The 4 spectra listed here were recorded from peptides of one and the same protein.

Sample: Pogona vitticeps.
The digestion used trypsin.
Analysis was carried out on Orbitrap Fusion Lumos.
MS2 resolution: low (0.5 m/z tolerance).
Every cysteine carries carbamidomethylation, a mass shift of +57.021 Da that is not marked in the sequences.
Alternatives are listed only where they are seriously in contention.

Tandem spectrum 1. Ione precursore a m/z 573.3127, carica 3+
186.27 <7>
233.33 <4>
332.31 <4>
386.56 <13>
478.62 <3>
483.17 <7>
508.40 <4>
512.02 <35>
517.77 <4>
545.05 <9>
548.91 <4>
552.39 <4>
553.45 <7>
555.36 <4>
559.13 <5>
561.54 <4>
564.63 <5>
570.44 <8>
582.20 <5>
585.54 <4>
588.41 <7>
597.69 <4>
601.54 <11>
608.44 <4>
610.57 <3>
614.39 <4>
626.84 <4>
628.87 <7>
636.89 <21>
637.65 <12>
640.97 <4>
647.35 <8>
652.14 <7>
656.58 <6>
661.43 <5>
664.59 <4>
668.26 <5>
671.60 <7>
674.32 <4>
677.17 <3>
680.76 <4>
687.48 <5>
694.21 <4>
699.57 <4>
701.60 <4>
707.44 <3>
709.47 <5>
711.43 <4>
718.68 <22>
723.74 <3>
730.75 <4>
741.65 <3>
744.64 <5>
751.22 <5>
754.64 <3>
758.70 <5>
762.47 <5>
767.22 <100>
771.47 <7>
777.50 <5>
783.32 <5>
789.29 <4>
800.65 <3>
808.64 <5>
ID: GKPYAITTDTPELRR (prob. 99%)
Fragment matches: {"771.47": "y6", "386.56": "y6++", "545.05": "y9++", "601.54": "y10++", "636.89": "y11++", "718.68": "y12++", "767.22": "y13++", "512.02": "y13+++", "186.27": "b2"}

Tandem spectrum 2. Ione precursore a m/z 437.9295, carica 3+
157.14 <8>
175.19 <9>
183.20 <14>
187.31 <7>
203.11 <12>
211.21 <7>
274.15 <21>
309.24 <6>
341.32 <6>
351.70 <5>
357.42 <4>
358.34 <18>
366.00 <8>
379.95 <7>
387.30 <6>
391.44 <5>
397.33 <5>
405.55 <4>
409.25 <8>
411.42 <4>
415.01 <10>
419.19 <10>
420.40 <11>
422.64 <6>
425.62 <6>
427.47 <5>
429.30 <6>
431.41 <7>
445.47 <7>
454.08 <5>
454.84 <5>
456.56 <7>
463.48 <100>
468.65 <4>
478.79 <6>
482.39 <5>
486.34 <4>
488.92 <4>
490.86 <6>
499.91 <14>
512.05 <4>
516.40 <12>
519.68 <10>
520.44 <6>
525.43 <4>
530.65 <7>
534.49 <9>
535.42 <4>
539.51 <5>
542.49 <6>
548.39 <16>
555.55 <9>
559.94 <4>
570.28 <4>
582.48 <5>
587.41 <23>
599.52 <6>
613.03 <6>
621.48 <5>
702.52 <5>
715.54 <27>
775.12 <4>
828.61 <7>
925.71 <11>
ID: SDAIPIKAAKAAR (prob. 99%)
Fragment matches: {"175.19": "y1", "445.47": "y4", "516.40": "y5", "587.41": "y6", "715.54": "y7", "358.34": "y7++", "828.61": "y8", "415.01": "y8++", "925.71": "y9", "463.48": "y9++", "555.55": "y11++", "613.03": "y12++", "409.25": "y12+++", "203.11": "b2", "274.15": "b3", "387.30": "b4", "157.14": "y1-H2O"}

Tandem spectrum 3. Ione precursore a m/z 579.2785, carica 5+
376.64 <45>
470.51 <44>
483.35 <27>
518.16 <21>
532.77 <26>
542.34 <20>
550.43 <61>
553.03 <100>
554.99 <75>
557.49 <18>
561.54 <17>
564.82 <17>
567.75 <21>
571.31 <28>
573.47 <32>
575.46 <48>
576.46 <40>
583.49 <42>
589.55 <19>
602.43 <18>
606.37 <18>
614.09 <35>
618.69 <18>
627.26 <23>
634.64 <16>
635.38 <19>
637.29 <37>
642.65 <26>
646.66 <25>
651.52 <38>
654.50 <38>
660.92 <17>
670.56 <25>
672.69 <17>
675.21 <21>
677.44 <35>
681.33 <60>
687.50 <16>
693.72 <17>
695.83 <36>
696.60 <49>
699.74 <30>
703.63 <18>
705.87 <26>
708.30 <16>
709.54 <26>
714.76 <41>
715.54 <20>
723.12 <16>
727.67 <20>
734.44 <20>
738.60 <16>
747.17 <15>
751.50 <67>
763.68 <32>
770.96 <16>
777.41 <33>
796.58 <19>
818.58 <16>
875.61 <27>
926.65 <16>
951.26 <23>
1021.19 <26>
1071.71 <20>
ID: YKETFNQERGHYIGSDDTPALSHAR (prob. 99%)
Fragment matches: {"470.51": "y4", "583.49": "y5", "654.50": "y6", "751.50": "y7", "614.09": "y12++", "670.56": "y13++", "777.41": "b12++", "1021.19": "b17++", "681.33": "b17+++", "1071.71": "b18++"}

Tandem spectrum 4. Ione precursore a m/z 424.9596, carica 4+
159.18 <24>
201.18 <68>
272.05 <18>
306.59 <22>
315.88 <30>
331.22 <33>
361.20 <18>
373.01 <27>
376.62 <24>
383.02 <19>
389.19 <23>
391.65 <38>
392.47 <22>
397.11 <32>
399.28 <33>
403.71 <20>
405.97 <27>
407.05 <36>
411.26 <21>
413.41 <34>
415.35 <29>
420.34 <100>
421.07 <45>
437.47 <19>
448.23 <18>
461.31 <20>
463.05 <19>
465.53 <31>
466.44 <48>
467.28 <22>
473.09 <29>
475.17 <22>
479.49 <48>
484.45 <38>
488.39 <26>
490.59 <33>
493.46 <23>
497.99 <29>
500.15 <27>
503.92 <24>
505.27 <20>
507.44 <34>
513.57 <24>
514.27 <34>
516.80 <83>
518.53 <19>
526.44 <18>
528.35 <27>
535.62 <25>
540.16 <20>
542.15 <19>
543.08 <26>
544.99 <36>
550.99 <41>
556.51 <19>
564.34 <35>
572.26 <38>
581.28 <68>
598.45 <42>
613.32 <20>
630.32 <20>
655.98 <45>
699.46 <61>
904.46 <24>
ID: DIASDYKYKEAHEK (prob. 99%)
Fragment matches: {"413.41": "y3", "613.32": "y5", "904.46": "y7", "516.80": "y8++", "598.45": "y9++", "655.98": "y10++", "699.46": "y11++", "490.59": "y12+++", "397.11": "b7++", "543.08": "b9++", "201.18": "a2"}

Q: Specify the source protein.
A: Nebulin isoform X1 (NEB, A0ABM5F1Q5).